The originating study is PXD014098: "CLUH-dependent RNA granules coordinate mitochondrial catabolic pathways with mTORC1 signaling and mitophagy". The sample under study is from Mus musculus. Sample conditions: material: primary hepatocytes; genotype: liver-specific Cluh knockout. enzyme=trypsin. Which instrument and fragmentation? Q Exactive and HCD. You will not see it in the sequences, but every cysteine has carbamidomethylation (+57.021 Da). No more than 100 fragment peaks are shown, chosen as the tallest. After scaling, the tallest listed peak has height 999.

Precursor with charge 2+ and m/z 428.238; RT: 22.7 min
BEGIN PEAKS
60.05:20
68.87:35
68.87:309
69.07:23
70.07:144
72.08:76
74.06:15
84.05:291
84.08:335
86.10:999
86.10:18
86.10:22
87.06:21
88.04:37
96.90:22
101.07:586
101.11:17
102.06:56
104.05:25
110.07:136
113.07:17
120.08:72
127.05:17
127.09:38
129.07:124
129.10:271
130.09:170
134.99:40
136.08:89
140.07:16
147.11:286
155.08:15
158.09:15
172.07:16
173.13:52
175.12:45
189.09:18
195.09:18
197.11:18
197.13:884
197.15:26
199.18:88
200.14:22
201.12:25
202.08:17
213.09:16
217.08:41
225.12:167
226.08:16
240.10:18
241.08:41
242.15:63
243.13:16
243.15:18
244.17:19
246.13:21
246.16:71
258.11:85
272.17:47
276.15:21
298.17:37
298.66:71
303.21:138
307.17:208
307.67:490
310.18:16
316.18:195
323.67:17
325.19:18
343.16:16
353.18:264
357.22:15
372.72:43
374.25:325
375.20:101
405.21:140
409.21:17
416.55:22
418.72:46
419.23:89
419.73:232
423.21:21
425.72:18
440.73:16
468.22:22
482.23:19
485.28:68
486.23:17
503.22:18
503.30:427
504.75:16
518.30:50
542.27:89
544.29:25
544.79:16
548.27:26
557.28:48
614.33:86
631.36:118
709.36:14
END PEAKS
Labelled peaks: a1 (84.05) | imm. K-NH3 (84.08) | imm. L/I (86.10) | imm. Q (101.07) | imm. K (101.11) | imm. E (102.06) | y1-H2O (129.10) | y1-NH3 (130.09) | y1 (147.11) | a2 (197.13) | b2 (225.12) | int(QE-H2O) (240.10) | int(IQ) (242.15) | y4-H2O++ (243.15) | int(QE) (258.11) | y2 (303.21) | y5-H2O++ (307.17) | y5-NH3++ (307.67) | y5++ (316.18) | a3 (325.19) | b3 (353.18) | y3-NH3 (357.22) | y6++ (372.72) | y3 (374.25) | p-H2O++ (419.23) | p-NH3++ (419.73) | b4 (482.23) | y4-H2O (485.28) | y4 (503.30) | y5-NH3 (614.33) | y5 (631.36) | b6 (709.36)
Candidate sequences:
* (pyro)-QIQEARK	confident, 99%
Formula: C36H62N12O12 | Monoisotopic mass: 854.4610 Da | Cleavages seen: 6 of 6 | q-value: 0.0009 | Measured neutral mass: 854.461 Da | Order not shown by the fragments: none